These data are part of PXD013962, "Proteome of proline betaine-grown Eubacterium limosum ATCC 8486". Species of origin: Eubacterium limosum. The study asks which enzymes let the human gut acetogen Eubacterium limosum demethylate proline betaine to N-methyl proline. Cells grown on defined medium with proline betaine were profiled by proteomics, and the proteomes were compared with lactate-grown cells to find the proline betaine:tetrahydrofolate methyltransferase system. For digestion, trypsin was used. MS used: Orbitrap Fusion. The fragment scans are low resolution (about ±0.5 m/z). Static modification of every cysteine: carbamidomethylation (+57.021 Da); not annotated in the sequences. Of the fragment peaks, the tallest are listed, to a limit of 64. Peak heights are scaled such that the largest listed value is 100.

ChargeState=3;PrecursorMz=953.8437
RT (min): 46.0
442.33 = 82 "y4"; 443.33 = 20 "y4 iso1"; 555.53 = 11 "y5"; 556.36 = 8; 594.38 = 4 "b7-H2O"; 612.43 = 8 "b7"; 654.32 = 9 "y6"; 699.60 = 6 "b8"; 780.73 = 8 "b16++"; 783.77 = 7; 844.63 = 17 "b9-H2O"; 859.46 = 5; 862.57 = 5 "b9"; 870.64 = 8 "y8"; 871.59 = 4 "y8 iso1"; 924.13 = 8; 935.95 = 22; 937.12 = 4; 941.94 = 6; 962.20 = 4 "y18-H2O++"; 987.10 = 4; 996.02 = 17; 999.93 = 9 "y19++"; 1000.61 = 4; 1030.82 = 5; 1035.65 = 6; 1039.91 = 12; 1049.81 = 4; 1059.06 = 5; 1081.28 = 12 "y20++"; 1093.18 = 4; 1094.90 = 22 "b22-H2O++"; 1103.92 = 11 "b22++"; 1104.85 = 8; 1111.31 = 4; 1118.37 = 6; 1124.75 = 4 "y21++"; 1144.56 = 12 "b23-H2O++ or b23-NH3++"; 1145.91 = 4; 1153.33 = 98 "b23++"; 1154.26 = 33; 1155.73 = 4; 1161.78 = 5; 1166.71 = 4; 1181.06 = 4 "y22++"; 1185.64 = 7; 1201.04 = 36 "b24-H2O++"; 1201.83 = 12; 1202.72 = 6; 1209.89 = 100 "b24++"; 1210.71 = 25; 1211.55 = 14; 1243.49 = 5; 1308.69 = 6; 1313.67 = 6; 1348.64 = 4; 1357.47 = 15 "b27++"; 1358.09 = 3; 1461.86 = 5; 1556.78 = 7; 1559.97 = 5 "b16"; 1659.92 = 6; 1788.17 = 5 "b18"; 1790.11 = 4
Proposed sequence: GSLAGLLSYGDANQIVVEMASEVLPVVK
Estimated confidence: 99%
Alternatives: -
Molecular formula: C127H211N31O41S
Calculated mass: 2858.5099 Da
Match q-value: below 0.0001
Source protein: Phosphoenolpyruvate hydrolase family protein (B2M23_05605, A0AAC9QSX3)
Location: 59-86
Species: Eubacterium limosum
Neutral mass: 2858.509 Da
Order not fixed by the main ion series: G1-L6, G10-V16, V17-E18, M19-A20, S21-E22, P25-V27